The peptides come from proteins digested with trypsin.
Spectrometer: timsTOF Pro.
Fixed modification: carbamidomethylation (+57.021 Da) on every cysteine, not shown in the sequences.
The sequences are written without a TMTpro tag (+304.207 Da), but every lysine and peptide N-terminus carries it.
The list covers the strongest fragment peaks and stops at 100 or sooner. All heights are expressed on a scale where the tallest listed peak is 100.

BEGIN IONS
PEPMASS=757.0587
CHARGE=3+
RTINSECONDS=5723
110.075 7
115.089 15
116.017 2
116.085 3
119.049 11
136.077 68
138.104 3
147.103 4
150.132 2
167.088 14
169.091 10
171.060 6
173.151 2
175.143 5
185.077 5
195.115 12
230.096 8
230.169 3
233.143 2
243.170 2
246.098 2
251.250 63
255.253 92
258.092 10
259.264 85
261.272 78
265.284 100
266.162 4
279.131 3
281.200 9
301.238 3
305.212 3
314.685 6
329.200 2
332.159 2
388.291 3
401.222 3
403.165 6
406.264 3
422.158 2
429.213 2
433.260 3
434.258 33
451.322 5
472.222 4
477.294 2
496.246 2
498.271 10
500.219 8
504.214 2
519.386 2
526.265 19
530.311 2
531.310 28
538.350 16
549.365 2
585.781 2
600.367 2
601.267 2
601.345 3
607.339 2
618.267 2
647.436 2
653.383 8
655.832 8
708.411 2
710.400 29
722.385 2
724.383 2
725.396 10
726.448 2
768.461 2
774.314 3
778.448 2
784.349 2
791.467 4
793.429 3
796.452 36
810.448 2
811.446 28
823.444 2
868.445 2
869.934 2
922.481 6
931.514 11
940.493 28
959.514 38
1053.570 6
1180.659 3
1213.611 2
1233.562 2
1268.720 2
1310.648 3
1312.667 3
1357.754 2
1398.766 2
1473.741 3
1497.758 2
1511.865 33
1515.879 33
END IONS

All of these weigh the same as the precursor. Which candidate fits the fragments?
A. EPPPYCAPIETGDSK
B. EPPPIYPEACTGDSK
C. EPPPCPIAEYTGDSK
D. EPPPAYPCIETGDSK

EPPPAYPCIETGDSK (D). The matched b and y ions number 10 for A, 8 for B, 8 for C and 16 for D.

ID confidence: 99%
Identified fragments:
m/z 451.322: y1
m/z 538.350: y2
m/z 653.383: y3
m/z 710.400: y4
m/z 811.446: y5
m/z 940.493: y6
m/z 1053.570: y7
m/z 1213.611: y8
m/z 1310.648: y9
m/z 655.832: y9++
m/z 1473.741: y10
m/z 869.934: y13++
m/z 434.258: b1
m/z 531.310: b2
m/z 796.452: b5
m/z 959.514: b6
m/z 793.429: y5-H2O
m/z 922.481: y6-H2O
m/z 778.448: b5-H2O
m/z 406.264: a1
m/z 600.367: a3
m/z 768.461: a5
m/z 931.514: a6
m/z 332.159: PAY internal
m/z 403.165: CIE internal
m/z 429.213: PPAY internal
m/z 500.219: PCIE internal
m/z 504.214: CIET internal
m/z 526.265: PPPAY internal
m/z 601.267: PCIET internal
m/z 136.077: Imm-Y
m/z 305.212: intact tag